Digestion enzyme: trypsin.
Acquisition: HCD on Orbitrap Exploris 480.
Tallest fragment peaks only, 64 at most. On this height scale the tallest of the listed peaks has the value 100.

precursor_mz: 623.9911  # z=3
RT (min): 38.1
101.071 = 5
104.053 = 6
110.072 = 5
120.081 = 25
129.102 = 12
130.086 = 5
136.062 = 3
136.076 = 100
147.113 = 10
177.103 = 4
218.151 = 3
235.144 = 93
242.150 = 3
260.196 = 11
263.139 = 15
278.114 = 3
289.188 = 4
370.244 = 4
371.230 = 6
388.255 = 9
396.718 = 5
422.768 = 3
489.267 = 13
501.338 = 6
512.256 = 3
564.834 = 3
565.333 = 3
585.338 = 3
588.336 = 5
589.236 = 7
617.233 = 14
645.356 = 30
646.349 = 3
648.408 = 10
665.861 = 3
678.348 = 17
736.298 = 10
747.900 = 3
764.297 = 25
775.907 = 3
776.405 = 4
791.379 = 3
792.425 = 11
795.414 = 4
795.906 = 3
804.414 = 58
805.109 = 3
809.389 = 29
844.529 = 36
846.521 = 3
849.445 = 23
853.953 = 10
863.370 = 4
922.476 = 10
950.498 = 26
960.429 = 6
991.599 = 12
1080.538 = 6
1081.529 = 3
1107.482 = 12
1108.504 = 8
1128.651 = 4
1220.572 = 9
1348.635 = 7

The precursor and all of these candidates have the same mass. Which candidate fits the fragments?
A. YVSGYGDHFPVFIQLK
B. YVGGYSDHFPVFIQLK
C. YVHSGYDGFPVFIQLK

Answer: B
How many b and y ions does each candidate match? 13 for A, 15 for B and 11 for C.

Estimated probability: 0.99
Peak identities:
m/z 147.113: y1 +K
m/z 260.196: y2 +L
m/z 388.255: y3 +Q
m/z 501.338: y4 +I
m/z 648.408: y5 +F
m/z 844.529: y7 +PV
m/z 422.768: y7^2+
m/z 991.599: y8 +F
m/z 1128.651: y9 +H
m/z 564.834: y9^2+
m/z 665.861: y11^2+ +SD
m/z 775.907: y13^2+ +GY
m/z 804.414: y14^2+ +G
m/z 853.953: y15^2+ +V
m/z 263.139: b2 +YV
m/z 129.102: y1-18
m/z 130.086: y1-17
m/z 370.244: y3-18
m/z 371.230: y3-17
m/z 795.414: y14-18^2+
m/z 795.906: y14-17^2+
m/z 235.144: a2
m/z 242.150: internal-IQ
m/z 278.114: internal-GGY
m/z 585.338: internal-PVFIQ
m/z 101.071: Q immonium
m/z 110.072: H immonium
m/z 120.081: F immonium
m/z 136.076: Y immonium
m/z 565.333: y9^2+ isotope
m/z 776.405: y13^2+ isotope